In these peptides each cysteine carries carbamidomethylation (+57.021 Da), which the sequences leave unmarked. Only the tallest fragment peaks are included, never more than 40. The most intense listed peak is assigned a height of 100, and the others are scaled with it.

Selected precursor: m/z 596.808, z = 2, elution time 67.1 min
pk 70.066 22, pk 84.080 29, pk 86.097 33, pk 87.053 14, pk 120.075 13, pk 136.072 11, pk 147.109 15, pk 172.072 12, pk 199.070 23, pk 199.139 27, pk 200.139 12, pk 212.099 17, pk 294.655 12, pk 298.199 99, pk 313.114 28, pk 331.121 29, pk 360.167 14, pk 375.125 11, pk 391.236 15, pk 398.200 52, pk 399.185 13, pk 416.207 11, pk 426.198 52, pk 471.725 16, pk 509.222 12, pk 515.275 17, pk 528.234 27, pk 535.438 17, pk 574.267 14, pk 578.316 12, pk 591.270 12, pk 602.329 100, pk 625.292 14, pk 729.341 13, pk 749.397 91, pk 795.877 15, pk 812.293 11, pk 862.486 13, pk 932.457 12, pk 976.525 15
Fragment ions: y1 147.109 | y3 391.236 | y5 602.329 | y6 749.397 | y7 862.486 | y8 976.525 | b3 331.121 | b5 591.270 | b2-18 199.070 | b3-18 313.114 | b4-18 426.198 | imm P 70.066 | imm K-17 84.080 | imm L/I 86.097 | imm N 87.053
Assignment: ESNIFPNMLK (prob. 99%)
Modified residues: none; Molecular formula: C53H85N13O16S; Monoisotopic mass: 1191.5958 Da; Share of listed intensity explained: 50%; Cleavages seen: 6 of 9; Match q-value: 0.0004; Protein: Acetolactate synthase (L484_001099, W9R5V6); Residues: 590-599; Measured neutral mass: 1191.601 Da

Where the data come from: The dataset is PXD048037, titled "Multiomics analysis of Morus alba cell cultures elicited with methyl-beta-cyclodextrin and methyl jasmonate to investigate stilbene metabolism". The biological material was derived from Morus alba. The sample: material: suspension culture cells; extract: total protein, phenol extraction, tryptic digest. Proteins were cut into peptides with trypsin. Peptides were fragmented with CID and the spectra were recorded on 6550 iFunnel Q-TOF LC/MS.